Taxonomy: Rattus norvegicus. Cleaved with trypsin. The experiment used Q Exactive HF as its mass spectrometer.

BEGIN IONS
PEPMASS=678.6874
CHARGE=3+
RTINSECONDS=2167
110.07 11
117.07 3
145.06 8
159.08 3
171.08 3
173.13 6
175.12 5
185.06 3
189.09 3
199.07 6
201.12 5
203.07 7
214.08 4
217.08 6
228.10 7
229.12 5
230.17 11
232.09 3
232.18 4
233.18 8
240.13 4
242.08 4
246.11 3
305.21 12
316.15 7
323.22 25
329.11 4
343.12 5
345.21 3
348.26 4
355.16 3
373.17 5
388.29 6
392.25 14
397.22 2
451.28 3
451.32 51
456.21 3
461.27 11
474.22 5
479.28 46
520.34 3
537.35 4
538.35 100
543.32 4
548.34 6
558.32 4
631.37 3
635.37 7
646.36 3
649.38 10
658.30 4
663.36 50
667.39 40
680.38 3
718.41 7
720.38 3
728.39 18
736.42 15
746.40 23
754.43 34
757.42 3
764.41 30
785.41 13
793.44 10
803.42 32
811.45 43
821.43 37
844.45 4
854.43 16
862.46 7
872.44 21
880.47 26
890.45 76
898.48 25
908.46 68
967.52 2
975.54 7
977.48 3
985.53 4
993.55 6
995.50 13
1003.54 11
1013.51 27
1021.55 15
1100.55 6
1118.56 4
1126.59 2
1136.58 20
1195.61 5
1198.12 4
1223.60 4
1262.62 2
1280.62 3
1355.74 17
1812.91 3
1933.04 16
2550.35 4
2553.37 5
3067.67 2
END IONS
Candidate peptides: {"[+304.2071]-SSPSTGSLDSGSESK[+304.2071]": "99%"}
Chemical formula: C71[13C]14H142N18[15N]4O34
Theoretical neutral mass: 2033.0410 Da
Precursor mass error: -0.3 ppm
Explained intensity: 77%
Source protein: Arf-GAP with coiled-coil, ANK repeat and PH domain-containing protein 2 (Acap2, Q5FVC7)
Order not shown by the fragments: P3-S4
Peak annotations:
y2 538.35
b7-H2O 890.45
b7 908.46
y1 451.32
b4 663.36
b2 479.28
y5 811.45
y3 667.39
b6 821.43
y4 754.43
b6-H2O 803.42
b5 764.41
y7 1013.51
y6-H2O 880.47
y6 898.48
b5-H2O 746.40
b9 1136.58
y4-H2O 736.42
b8 1021.55
b1 392.25
y7-H2O 995.50
cleaved tag 305.21
b2-H2O 461.27
b8-H2O 1003.54
y3-H2O 649.38
y5-H2O 793.44
int. GS 145.06
int. SLD 316.15
int. STG-H2O 228.10
int. DS 203.07
a4 635.37
a3 548.34
int. SE-H2O 199.07
int. SL-CO 173.13
a8 993.55
int. SE 217.08
y9-H2O 1195.61
int. LD 229.12
int. SPST 373.17
int. SL 201.12
b9-H2O 1118.56
int. SGS-H2O 214.08
b10 1223.60
b3-H2O 558.32
int. ST 189.09
a2 451.28
int. GS-CO 117.07
int. TG 159.08
int. STG 246.11
int. SGS 232.09
y2-H2O 520.34
b11 1280.62
int. DS-H2O 185.06
int. ST-H2O 171.08
y8 1126.59
y5-H2O++ 397.22
b11-H2O 1262.62